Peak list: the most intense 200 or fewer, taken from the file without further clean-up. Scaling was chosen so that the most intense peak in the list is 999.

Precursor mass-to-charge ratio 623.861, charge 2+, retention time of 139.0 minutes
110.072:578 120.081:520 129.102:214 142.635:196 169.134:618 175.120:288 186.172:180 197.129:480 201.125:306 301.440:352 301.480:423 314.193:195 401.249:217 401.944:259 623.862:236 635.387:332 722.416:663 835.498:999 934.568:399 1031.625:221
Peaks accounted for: 175.120 = y1, 635.387 = y5, 722.416 = y6, 835.498 = y7, 934.568 = y8, 1031.625 = y9, 623.862 = prec++, 169.134 = int(PV-CO), 197.129 = int(PV), 120.081 = Imm-F
Best match: SGAPVLSLLSFR
P(correct): 99%
Elemental formula: C57H95N15O16
Explained intensity: 62%
Cleavages seen: 6 of 11
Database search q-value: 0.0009
Measured neutral mass: 1245.707 Da

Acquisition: The material is from Sus scrofa domesticus. Enzyme used for proteolysis: trypsin. Which instrument and fragmentation? Q Exactive HF and HCD.